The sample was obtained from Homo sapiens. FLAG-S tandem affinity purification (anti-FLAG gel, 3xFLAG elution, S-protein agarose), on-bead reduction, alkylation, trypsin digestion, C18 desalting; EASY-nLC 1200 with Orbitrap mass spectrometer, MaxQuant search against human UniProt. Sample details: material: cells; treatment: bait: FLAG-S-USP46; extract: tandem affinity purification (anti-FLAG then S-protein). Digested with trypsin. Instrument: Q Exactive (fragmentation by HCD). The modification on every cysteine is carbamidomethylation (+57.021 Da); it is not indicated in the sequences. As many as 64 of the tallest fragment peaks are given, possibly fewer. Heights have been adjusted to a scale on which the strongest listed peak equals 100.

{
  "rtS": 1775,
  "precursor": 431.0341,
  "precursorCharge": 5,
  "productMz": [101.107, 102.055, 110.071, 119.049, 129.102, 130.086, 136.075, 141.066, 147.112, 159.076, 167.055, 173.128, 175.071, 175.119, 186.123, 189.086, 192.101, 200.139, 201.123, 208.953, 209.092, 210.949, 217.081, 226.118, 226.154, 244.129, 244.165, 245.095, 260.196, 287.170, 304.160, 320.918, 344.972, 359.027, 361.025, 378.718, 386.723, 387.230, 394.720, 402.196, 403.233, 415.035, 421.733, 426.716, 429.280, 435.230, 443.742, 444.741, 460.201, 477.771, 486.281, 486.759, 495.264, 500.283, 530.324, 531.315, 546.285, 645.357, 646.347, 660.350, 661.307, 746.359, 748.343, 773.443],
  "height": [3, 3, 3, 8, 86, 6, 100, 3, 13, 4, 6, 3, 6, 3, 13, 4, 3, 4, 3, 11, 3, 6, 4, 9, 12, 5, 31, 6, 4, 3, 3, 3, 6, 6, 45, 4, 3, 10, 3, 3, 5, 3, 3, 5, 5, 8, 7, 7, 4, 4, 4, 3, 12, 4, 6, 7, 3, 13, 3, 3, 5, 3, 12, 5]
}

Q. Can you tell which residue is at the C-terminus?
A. K, lysine.

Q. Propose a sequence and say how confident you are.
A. KTGKPM[Oxidation]INLYTDKDTGKPK
Conf.: confident

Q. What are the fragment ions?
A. 136.08 -> Imm-Y; 129.10 -> y1-H2O; 244.17 -> y2; 186.12 -> GK internal; 147.11 -> y1; 645.36 -> y6; 495.26 -> y9(2+); 226.15 -> y2-H2O; 387.23 -> y7(2+); 435.23 -> b8-NH3(2+); 444.74 -> y8(2+); 443.74 -> b8(2+); 530.32 -> y5; 245.10 -> PM[Oxidation] internal; 130.09 -> y1-NH3; 429.28 -> y4; 244.13 -> DK internal; 773.44 -> y7; 460.20 -> TDKD internal; 159.08 -> TG internal; 217.08 -> TD internal; 500.28 -> b9(2+); 189.09 -> TD-CO internal; 378.72 -> y7-NH3(2+); 287.17 -> b3; 402.20 -> KDTG internal; 101.11 -> a1; 386.72 -> b7(2+); 141.07 -> TG-H2O internal

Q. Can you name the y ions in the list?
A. y1, y2, y4, y5, y6, y7, y8 and y9.